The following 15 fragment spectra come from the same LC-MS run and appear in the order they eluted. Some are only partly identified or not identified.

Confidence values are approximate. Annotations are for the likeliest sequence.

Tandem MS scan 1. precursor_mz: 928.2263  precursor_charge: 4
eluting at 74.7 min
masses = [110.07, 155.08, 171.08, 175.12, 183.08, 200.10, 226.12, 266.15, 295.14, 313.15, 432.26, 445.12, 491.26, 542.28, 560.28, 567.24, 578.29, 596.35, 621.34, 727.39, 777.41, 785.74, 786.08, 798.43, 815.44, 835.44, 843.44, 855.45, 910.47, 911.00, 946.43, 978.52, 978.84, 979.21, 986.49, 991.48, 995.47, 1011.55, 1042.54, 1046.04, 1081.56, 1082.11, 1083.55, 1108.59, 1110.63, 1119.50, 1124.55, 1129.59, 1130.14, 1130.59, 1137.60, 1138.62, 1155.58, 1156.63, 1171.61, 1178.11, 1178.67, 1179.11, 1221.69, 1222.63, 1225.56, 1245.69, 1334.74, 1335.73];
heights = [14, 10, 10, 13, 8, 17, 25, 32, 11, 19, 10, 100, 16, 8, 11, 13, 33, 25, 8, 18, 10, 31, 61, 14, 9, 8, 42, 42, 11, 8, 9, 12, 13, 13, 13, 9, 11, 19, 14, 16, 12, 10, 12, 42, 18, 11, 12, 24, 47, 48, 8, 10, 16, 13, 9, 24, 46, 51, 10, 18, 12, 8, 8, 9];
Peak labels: y1 (175.12), y4 (432.26), y7+++ (266.15), y9 (1011.55), y10 (1108.59), y22++ (1129.59), y23++ (1178.11), y23+++ (785.74), b2 (200.10), b8 (777.41), b11 (1042.54), b2-NH3 (183.08), internal PAG (226.12), internal PQS-H2O (295.14), internal PQS (313.15), internal PPAPQ (491.26), internal PPAPQS (578.29), immonium H (110.07), y23+++ isotope (786.08)
Best hit: AQPPAPQSPPAPQSPPAGTLSGLSQTHPSQQHVGLSR as its M+1 isotope
P(correct): 75%
Alternatives: AQPPAPQSPPAPQSPPAGTLSGLSQ(+0.98)THPSQQHVGLSR (10%)
The extra dalton could be deamidation or an isotope peak.

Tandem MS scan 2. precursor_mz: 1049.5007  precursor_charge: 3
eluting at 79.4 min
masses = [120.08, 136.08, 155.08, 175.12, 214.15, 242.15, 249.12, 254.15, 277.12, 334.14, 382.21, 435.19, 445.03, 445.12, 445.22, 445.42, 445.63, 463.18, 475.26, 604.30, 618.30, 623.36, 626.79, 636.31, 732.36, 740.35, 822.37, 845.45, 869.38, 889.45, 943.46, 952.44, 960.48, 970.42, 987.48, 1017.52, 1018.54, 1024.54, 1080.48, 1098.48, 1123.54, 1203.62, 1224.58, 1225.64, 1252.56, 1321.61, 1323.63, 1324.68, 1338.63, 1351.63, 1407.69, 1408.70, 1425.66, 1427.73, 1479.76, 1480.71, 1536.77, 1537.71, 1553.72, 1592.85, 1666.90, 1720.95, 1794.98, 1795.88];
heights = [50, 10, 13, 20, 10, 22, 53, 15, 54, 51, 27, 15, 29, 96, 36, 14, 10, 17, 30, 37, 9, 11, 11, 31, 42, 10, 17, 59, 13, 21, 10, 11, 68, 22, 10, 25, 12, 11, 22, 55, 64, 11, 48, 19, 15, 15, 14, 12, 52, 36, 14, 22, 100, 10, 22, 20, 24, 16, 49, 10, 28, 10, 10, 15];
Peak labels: y1 (175.12), y4 (475.26), y5 (604.30), y6 (732.36), y7 (845.45), y8 (960.48), y9 (1123.54), y10 (1224.58), y11 (1338.63), y12 (1425.66), y13 (1553.72), b2 (277.12), b3 (334.14), b4 (463.18), b8 (869.38), b8++ (435.19), b9 (970.42), b10 (1098.48), b12 (1252.56), b12++ (626.79), b13 (1351.63), b14++ (740.35), y11-NH3 (1321.61), b10-H2O (1080.48), a2 (249.12), a13 (1323.63), internal PG (155.08), internal QL-CO (214.15), internal QL (242.15), internal PGV (254.15), internal QPGV (382.21), internal PGVQLQ (623.36), internal PATHTQ (636.31), immonium F (120.08), immonium Y (136.08)
Best hit: FEGEPATHTQPGVQLQSNTYDLQESNVR as its M+1 isotope
P(correct): 90%

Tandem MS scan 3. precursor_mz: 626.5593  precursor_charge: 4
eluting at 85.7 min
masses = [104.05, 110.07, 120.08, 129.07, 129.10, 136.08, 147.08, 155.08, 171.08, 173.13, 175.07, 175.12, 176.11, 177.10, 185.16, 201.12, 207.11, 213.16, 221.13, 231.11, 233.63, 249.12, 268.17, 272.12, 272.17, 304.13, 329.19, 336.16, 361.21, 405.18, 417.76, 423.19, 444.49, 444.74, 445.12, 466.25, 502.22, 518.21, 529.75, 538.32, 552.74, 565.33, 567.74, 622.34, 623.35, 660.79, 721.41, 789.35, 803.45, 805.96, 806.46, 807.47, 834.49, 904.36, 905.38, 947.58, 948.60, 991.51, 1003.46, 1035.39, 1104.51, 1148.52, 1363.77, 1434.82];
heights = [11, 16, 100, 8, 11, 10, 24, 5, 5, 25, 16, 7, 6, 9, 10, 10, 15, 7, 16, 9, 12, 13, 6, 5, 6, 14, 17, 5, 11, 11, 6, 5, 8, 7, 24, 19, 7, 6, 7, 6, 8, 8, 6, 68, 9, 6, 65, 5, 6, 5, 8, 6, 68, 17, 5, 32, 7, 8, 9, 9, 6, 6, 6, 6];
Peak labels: y1 (175.12), y2 (272.17), y3 (329.19), y4 (466.25), y4++ (233.63), y5 (565.33), y6 (622.34), y7 (721.41), y7++ (361.21), y8 (834.49), y8++ (417.76), y9 (947.58), y18++ (991.51), b2 (175.07), b4 (423.19), b3-H2O (304.13), b4-H2O (405.18), a2 (147.08), internal AG (129.07), internal GP (155.08), internal TV-CO (173.13), internal LV-CO (185.16), internal TV (201.12), internal LV (213.16), internal FT-CO (221.13), internal FT-H2O (231.11), internal FT (249.12), internal SFT (336.16), immonium M (104.05), immonium H (110.07), immonium F (120.08), y6 isotope (623.35)
Best hit: SSFTVDC(+57.02)SK(+57.02)AGNNMLLVGVHGPR
P(correct): 65%

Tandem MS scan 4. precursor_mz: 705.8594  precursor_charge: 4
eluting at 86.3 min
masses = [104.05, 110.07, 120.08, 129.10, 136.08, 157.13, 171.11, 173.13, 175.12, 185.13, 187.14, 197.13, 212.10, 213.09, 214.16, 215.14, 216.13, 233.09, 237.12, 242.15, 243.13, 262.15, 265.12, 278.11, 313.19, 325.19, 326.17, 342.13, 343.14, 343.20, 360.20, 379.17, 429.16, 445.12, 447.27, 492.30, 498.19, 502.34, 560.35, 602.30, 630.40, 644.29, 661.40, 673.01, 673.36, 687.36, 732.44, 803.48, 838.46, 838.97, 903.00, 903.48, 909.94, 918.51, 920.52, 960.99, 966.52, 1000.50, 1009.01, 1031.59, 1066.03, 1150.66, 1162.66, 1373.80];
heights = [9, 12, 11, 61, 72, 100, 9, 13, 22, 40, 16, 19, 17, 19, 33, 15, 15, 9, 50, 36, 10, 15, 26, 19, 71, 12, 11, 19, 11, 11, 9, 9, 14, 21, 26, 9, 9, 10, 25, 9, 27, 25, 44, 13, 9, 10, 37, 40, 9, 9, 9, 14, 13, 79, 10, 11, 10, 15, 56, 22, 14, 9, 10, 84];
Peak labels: y1 (175.12), y2 (262.15), y3 (447.27), y4 (560.35), y5 (661.40), y6 (732.44), y7 (803.48), y8 (918.51), y9 (1031.59), y12++ (687.36), y18++ (1009.01), y18+++ (673.01), y19++ (1066.03), b2 (185.13), b3 (313.19), b6-NH3 (673.36), a2 (157.13), internal LT-CO (187.14), internal LT-H2O (197.13), internal NP (212.10), internal PD (213.09), internal IQ-CO (214.16), internal LT (215.14), internal SK (216.13), internal TY-CO (237.12), internal IQ (242.15), internal TY (265.12), internal YN (278.11), internal QLT-H2O (325.19), internal PDE (342.13), internal PNM (343.14), internal QLT (343.20), internal TYN (379.17), internal PDES (429.16), internal PDESSK (644.29), immonium M (104.05), immonium Y (136.08)
Best hit: AIQLTYNPDESSKPNMIDAATLK(+57.02)SR
P(correct): 90%

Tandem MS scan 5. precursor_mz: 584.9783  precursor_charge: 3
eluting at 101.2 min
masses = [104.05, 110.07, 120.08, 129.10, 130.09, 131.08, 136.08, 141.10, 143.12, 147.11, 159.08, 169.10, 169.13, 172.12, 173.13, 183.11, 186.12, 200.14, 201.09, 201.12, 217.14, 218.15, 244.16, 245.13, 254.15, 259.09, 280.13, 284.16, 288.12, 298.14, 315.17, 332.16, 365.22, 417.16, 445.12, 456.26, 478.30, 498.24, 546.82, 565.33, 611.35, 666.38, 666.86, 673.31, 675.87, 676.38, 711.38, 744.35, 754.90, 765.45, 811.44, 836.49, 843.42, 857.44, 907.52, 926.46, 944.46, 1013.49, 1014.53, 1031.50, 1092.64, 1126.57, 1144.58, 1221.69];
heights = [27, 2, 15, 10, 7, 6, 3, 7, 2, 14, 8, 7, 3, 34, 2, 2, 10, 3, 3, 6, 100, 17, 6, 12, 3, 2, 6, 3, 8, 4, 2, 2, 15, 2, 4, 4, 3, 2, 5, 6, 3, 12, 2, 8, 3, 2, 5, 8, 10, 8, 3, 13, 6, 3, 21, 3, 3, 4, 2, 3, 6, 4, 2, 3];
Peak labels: y1 (147.11), y2 (218.15), y3 (365.22), y3++ (183.11), y4 (478.30), y5 (565.33), y6 (666.38), y7 (765.45), y8 (836.49), y9 (907.52), y10 (1092.64), y10++ (546.82), y11 (1221.69), y11++ (611.35), y12++ (675.87), y13++ (711.38), y14++ (754.90), y15++ (811.44), b2 (245.13), b3 (332.16), y1-H2O (129.10), y1-NH3 (130.09), y2-H2O (200.14), y2-NH3 (201.12), y12-H2O++ (666.86), a2 (217.14), internal SA-CO (131.08), internal SA (159.08), internal AE (201.09), internal EE (259.09), internal SAE (288.12), internal EK(+57.02) (315.17), internal SAEE (417.16), immonium M (104.05), immonium F (120.08), y12++ isotope (676.38)
Best hit: MLSAEEK(+57.02)AAVTSLFAK
P(correct): 90%

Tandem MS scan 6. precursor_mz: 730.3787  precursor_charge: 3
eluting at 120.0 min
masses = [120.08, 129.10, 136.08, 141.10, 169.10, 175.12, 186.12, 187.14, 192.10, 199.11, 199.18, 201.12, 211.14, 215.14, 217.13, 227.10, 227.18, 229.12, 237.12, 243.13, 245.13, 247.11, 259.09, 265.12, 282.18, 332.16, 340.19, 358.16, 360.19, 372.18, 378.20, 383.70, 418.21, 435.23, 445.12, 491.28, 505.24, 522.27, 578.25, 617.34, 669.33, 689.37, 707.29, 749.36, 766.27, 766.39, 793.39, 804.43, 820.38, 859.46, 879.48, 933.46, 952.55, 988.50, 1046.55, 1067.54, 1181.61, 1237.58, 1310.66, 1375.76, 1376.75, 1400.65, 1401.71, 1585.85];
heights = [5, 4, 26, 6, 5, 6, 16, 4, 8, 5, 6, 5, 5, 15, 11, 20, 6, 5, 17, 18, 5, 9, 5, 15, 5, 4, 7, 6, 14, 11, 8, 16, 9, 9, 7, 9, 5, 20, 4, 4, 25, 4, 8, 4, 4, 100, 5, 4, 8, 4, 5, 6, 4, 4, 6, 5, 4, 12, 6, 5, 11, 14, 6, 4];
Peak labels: y1 (175.12), y3 (435.23), y4 (522.27), y5 (669.33), y6 (766.39), y6++ (383.70), y7 (879.48), y11 (1237.58), y12 (1400.65), y13++ (793.39), b2 (265.12), b3 (378.20), b4 (491.28), b7 (952.55), b10 (1181.61), b11 (1310.66), y3-NH3 (418.21), y4-NH3 (505.24), y6-NH3 (749.36), b2-H2O (247.11), b3-H2O (360.19), a2 (237.12), internal TI-CO (187.14), internal IL-CO (199.18), internal IP (211.14), internal TI (215.14), internal PF-CO (217.13), internal IL (227.18), internal EI (243.13), internal PF (245.13), internal PFS (332.16), internal EIP (340.19), internal DEI (358.16), immonium F (120.08), immonium Y (136.08)
Best hit: YTILIK(+57.02)YGGDEIPFSPYR
P(correct): 90%

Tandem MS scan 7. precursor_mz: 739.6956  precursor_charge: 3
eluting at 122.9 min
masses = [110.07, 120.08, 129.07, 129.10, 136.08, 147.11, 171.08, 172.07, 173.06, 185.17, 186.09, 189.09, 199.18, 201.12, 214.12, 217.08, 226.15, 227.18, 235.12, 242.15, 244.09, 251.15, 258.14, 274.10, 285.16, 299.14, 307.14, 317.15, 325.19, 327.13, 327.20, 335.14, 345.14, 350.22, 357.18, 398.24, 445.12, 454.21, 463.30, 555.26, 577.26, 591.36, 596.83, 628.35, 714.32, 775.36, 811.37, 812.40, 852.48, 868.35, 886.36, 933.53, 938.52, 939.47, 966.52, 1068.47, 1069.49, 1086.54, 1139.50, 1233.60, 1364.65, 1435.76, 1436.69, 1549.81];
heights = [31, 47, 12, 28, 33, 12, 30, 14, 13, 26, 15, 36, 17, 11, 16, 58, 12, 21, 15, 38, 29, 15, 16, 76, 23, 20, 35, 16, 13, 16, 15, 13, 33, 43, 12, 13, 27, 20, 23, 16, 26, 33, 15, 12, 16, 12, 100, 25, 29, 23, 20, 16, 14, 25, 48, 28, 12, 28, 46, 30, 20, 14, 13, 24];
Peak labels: y1 (147.11), b5 (454.21), b6 (555.26), y1-H2O (129.10), y2-H2O (226.15), immonium H (110.07)
Best hit: GEPGITGLPGEKGMAGGHGPDGPK as its M+1 isotope
P(correct): 60%
Alternatives: LSSQLVEHC(+57.02)QKLEEQM(+15.99)NK (10%)
Another sequence also explains some of the peaks.

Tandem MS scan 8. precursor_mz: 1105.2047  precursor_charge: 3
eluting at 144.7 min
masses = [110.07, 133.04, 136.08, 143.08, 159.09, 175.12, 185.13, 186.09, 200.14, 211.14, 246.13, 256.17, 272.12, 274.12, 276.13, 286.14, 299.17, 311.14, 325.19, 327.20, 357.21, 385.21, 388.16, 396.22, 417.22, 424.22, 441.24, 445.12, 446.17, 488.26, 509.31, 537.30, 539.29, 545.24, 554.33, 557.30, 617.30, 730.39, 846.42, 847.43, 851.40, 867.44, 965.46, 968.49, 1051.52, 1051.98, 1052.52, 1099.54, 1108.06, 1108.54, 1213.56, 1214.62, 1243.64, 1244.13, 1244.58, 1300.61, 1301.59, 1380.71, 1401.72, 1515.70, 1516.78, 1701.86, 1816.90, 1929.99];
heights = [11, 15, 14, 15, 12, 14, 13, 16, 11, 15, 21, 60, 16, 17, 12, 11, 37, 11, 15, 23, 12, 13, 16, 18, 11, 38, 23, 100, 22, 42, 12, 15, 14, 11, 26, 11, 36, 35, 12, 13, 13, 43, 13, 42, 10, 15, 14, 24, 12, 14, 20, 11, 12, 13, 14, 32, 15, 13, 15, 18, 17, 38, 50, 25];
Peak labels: y1 (175.12), y3 (417.22), y4 (488.26), y5 (617.30), y6 (730.39), y7 (867.44), y8 (968.49), y9 (1099.54), y10 (1213.56), y11 (1300.61), y13 (1515.70), b2 (143.08), b3 (256.17), b4 (327.20), b5 (441.24), b6 (554.33), b5-NH3 (424.22), b6-NH3 (537.30), internal AL (185.13), internal AN (186.09), internal LC(+57.02)-CO (246.13), internal GDV (272.12), internal LC(+57.02) (274.12), internal IGD (286.14), internal LAN (299.17), internal IGDV (385.21), internal NLC(+57.02) (388.16), internal C(+57.02)IGD (446.17), immonium H (110.07), immonium C(cam) (133.04), y11 isotope (1301.59)
Best hit: AALANLC(+57.02)IGDVITAIDGENTSNMTHLEAQNR as its M+1 isotope
P(correct): 90%

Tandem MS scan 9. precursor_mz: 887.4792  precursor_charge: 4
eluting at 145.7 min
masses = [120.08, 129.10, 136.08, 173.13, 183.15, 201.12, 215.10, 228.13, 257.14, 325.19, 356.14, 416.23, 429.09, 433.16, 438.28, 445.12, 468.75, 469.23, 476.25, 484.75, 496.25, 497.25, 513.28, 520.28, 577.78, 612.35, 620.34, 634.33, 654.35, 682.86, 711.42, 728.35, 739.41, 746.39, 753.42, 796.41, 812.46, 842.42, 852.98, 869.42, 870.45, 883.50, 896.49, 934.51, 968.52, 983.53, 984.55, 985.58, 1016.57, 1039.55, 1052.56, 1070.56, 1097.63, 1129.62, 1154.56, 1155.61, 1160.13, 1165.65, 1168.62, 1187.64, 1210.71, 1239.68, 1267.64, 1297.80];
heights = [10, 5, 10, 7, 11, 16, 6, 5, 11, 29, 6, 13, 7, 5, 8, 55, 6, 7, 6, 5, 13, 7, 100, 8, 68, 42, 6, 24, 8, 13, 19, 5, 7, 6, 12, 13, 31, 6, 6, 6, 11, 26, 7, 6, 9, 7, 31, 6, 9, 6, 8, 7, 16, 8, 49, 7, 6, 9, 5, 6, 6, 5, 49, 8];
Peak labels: y4 (416.23), y5 (513.28), y5++ (257.14), y6 (612.35), y7 (711.42), y8 (812.46), y9 (883.50), y10 (984.55), y11 (1097.63), y12 (1210.71), b3 (356.14), b4 (469.23), b5 (654.35), b6 (753.42), b9 (968.52), b9++ (484.75), b10 (1039.55), b10++ (520.28), b11 (1154.56), b11++ (577.78), b12 (1267.64), b12++ (634.33), b13++ (682.86), b14++ (739.41), b15++ (796.41), b16++ (852.98), b17++ (896.49), y5-NH3 (496.25), b9-NH3++ (476.25), internal IS-CO (173.13), internal IS (201.12), internal IN (228.13), internal PIN (325.19), internal SETD (433.16), internal IPIN (438.28), y5-NH3 isotope (497.25)
Best hit: MSHLK(+57.02)VGSAADIPINISETDLSLLTATVVPPSGR
P(correct): 85%

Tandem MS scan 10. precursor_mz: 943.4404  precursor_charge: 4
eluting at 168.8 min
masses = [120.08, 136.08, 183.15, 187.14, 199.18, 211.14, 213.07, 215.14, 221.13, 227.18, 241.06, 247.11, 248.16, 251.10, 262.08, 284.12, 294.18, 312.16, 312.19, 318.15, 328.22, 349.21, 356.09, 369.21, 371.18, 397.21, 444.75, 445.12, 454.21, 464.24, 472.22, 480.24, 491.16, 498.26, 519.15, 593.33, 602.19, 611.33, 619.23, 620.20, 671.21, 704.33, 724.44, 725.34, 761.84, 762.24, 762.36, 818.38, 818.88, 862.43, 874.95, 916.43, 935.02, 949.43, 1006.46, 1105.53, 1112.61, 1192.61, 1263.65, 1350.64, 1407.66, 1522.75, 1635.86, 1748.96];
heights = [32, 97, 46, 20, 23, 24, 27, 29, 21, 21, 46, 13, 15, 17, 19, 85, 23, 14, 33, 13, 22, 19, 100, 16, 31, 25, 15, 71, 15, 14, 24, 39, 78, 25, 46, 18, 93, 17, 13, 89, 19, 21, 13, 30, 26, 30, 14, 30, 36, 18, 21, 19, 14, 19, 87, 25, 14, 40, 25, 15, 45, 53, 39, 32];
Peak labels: y2 (248.16), y3 (349.21), y4 (464.24), y6 (725.34), y8 (949.43), y9 (1006.46), y10 (1105.53), y13 (1350.64), y14 (1407.66), y14++ (704.33), y15++ (761.84), y16++ (818.38), b2 (241.06), b3 (356.09), b4 (519.15), b5 (620.20), b5-H2O (602.19), a2 (213.07), a4 (491.16), internal PI-CO (183.15), internal IT-CO (187.14), internal IL-CO (199.18), internal PI (211.14), internal IT (215.14), internal IL (227.18), internal TC(+57.02) (262.08), internal PAD (284.12), internal PIT-H2O (294.18), internal PIT (312.19), internal ITI (328.22), internal C(+57.02)PI (371.18), internal PADI (397.21), internal TC(+57.02)PI (472.22), internal PADIT (498.26), internal PADITI (611.33), immonium F (120.08), immonium Y (136.08), y16++ isotope (818.88)
Best hit: C(+39.99)PDYTC(+57.02)PITFSSPADITILLDGSASVGSHNFDTTK
P(correct): 75%

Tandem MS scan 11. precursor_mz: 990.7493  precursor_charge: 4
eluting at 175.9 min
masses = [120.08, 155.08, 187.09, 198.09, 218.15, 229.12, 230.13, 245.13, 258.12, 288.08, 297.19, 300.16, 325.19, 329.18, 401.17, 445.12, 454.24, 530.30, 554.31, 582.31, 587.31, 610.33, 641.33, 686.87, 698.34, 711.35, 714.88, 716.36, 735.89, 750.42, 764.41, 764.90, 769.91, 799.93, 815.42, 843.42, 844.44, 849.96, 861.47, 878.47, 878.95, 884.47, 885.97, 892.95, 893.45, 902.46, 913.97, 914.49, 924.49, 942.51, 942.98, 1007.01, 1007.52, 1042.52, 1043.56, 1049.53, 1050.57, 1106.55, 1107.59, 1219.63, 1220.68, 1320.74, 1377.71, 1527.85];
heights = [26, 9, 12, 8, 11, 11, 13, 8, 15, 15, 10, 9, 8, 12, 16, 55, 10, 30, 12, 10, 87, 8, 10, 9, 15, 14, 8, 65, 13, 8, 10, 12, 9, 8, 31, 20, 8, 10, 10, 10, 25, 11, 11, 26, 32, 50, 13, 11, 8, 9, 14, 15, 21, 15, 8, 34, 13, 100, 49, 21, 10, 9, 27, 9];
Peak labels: y2 (218.15), y5 (530.30), y6 (587.31), y7 (716.36), y8 (815.42), y9 (902.46), y10 (1049.53), y11 (1106.55), y12 (1219.63), y14 (1377.71), b2 (258.12), b6 (582.31), b7 (711.35), b17++ (843.42), b18++ (892.95), b20++ (1007.01), b21++ (1042.52), y3-NH3 (329.18), y7-H2O (698.34), a2 (230.13), a6 (554.31), internal GP (155.08), internal VE (229.12), internal GDD (288.08), internal GLE (300.16), internal GPGL (325.19), internal IGDD (401.17), internal PGLEG (454.24), immonium F (120.08), b18++ isotope (893.45), b20++ isotope (1007.52)
Best hit: AWGPGLEGGVVGK(+57.02)SADFVVEAIGDDVGTLGFSVEGPSQAK
P(correct): 65%

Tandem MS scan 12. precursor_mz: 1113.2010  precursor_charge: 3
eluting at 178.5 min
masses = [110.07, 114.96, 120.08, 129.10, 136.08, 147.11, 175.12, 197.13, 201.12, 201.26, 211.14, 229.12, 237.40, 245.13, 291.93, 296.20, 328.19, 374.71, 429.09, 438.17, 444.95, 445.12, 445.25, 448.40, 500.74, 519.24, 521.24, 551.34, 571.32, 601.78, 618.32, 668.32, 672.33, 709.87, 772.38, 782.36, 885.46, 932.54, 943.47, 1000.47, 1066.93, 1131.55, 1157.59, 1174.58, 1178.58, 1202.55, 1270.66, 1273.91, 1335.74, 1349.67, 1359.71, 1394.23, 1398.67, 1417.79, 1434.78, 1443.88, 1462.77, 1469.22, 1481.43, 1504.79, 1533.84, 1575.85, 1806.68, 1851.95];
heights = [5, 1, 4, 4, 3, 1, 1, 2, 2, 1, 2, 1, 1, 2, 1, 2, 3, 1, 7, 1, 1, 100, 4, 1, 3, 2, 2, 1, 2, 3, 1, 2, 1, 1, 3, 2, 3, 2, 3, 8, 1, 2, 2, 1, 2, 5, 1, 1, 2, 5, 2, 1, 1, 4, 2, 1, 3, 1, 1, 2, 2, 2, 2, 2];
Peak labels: y1 (147.11), y4 (521.24), y5 (668.32), y7 (943.47), y9 (1157.59), y11 (1359.71), b8 (772.38), b9 (885.46), b10 (1000.47), b10++ (500.74), b11 (1131.55), b12 (1202.55), b12++ (601.78), b13 (1349.67), b14 (1462.77), b15 (1575.85), y1-H2O (129.10), a12 (1174.58), immonium F (120.08)
Best hit: RAAGSDVDIDMAFILDSAETTTLFQFNEMK as its M+1 isotope
P(correct): 90%

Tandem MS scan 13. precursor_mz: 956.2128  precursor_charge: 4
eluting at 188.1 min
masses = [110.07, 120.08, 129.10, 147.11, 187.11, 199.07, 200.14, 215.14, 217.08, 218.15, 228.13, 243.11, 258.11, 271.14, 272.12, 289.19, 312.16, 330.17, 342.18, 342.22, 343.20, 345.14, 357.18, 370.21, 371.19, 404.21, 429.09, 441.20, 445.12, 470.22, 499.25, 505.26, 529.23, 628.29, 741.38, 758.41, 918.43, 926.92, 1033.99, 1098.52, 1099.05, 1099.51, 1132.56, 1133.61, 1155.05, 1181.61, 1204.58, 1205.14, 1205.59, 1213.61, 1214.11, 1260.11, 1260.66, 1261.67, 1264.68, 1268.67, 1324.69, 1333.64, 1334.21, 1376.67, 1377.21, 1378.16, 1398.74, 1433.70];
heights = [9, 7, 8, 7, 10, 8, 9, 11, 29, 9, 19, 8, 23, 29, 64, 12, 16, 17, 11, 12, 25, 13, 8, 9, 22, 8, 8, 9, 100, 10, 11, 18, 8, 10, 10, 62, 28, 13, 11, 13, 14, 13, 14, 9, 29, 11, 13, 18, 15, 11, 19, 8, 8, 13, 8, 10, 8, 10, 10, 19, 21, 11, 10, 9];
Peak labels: y1 (147.11), y2 (218.15), y3 (289.19), y4 (404.21), y5 (505.26), y8 (758.41), y9 (918.43), y11 (1132.56), y17++ (926.92), y19++ (1033.99), y20++ (1098.52), y21++ (1155.05), y22++ (1204.58), b3 (272.12), b4 (371.19), b5 (499.25), b6 (628.29), b7 (741.38), y2-H2O (200.14), y23-NH3++ (1260.11), a2 (129.10), a4 (343.20), internal DAA (258.11), internal ELS-H2O (312.16), internal ELS (330.17), internal SEQ (345.14), internal VQE (357.18), internal PGVTD (470.22), immonium H (110.07)
Best hit: VGN(+0.98)VQELSELSEQVLETLHDAMHETLC(+57.02)PGVTDAAK
P(correct): 70%
Alternatives: VGNVQ(+0.98)ELSELSEQVLETLHDAMHETLC(+57.02)PGVTDAAK (20%)
The doubt is over which residue is modified.

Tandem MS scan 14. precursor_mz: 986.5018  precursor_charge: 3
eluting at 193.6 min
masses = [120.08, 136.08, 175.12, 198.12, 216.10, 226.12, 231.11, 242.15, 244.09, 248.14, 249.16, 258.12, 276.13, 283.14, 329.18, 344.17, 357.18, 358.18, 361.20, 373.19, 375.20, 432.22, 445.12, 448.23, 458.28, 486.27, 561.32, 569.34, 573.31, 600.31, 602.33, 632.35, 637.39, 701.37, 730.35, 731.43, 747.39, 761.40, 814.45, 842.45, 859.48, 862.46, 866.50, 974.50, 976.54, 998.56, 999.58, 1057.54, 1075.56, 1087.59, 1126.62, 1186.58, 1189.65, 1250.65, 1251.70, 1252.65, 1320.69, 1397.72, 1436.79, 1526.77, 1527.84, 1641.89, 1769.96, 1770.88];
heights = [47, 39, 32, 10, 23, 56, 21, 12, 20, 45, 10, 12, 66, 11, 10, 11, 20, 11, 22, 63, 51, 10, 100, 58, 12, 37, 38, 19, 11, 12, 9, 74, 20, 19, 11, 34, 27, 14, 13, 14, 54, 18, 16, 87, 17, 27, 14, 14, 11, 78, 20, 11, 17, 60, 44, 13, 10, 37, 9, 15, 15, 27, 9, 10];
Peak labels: y1 (175.12), y2 (361.20), y3 (448.23), y4 (561.32), y5 (632.35), y6 (731.43), y7 (859.48), y8 (974.50), y9 (1087.59), y10 (1250.65), y11 (1397.72), y12 (1526.77), b2 (276.13), b3 (375.20), b5 (600.31), b6 (747.39), b9 (1075.56), y2-NH3 (344.17), b2-H2O (258.12), b3-NH3 (358.18), b6-NH3 (730.35), b7-H2O (842.45), b9-H2O (1057.54), a2 (248.14), internal PQ-CO (198.12), internal SQ (216.10), internal PQ (226.12), internal QL (242.15), internal NE (244.09), internal ISQ (329.18), internal PQF (373.19), internal PQFI (486.27), internal PQFIS (573.31), internal PQFISQ (701.37), immonium F (120.08), immonium Y (136.08)
Best hit: QFVPQFISQLQNEFYLDQVALSWR as its M+1 isotope
P(correct): 40%
Alternatives: QFVPQFISQLQN(+0.98)EFYLDQVALSWR (30%); QFVPQFISQLQ(+0.98)NEFYLDQVALSWR (15%)

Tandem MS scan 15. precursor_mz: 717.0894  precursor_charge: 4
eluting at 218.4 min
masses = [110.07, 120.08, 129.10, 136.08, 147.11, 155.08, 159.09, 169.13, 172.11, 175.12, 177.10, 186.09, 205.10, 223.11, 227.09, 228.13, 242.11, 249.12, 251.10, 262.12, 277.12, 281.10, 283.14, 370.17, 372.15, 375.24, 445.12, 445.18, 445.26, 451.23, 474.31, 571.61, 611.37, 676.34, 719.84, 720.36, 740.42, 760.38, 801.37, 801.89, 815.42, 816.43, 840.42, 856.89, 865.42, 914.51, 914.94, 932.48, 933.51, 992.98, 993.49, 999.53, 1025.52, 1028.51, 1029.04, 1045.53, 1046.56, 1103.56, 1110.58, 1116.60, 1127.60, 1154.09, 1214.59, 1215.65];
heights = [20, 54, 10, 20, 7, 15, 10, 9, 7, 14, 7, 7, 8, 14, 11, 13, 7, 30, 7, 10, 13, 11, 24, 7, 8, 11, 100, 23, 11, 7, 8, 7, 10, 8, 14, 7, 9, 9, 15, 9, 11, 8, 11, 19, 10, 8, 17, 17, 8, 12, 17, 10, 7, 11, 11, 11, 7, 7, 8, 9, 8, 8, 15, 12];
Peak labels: y1 (175.12), y3 (375.24), y4 (474.31), y5 (611.37), y6 (740.42), y8 (999.53), y9 (1127.60), y10 (1214.59), y11++ (676.34), y11+++ (451.23), y12++ (719.84), y13++ (801.37), y14++ (865.42), y15++ (914.94), y17++ (992.98), y18++ (1028.51), b2 (277.12), y9-NH3 (1110.58), y14-NH3++ (856.89), a2 (249.12), internal PG (155.08), internal GQ (186.09), internal SY-CO (223.11), internal VQ (228.13), internal SY (251.10), internal PGQ (283.14), internal PGQS (370.17), immonium H (110.07), immonium F (120.08), immonium Y (136.08), y17++ isotope (993.49)
Best hit: FEPGQSYAGVVQYSHSQMQEHVSLR as its M+1 isotope
P(correct): 70%
Alternatives: FEPGQ(+0.98)SYAGVVQYSHSQMQEHVSLR (15%)

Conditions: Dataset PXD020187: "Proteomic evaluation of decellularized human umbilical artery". The sample was obtained from Homo sapiens. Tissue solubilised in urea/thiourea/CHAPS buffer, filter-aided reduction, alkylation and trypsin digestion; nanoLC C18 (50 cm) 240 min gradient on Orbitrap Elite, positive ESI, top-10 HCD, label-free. Sample details: material: umbilical artery; treatment: decellularized (CHAPS then SDS detergent). Digestion enzyme: trypsin. How were the ions fragmented? By HCD.